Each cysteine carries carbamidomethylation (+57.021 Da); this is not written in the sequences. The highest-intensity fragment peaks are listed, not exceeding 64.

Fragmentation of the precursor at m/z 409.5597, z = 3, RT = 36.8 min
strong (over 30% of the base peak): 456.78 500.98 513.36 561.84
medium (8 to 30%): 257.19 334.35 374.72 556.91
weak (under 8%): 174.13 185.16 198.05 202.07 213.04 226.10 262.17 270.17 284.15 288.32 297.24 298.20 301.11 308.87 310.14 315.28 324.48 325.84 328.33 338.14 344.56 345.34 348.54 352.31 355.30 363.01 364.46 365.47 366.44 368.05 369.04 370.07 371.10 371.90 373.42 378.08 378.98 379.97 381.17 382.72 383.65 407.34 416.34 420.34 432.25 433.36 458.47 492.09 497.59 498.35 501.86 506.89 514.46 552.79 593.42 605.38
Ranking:
1. NSLVYHPQLR (99%)
Chemical formula: C55H87N17O15; Calculated mass: 1225.6568 Da; Bonds covered: 5 of 9; Measured neutral mass: 1225.657 Da; Order not fixed by the main ion series: V4-H6, Q8-R10
Peak labels: y3 (416.34), y4 (513.36), y4++ (257.19), y7++ (456.78), y9++ (556.91), b2 (202.07), y4 isotope (514.46)

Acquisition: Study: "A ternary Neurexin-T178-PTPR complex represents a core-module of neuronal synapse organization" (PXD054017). The study's record names Mus musculus and Rattus norvegicus. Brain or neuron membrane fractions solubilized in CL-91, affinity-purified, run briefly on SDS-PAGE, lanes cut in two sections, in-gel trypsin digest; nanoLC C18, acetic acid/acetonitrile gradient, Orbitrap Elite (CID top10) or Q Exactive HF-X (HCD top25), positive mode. Sample details: material: brain membrane fraction; treatment: affinity purification with anti-GBRA1; method: Orbitrap Elite, CID top10. Protease for the digest: trypsin. Fragment tolerance: 0.5 m/z.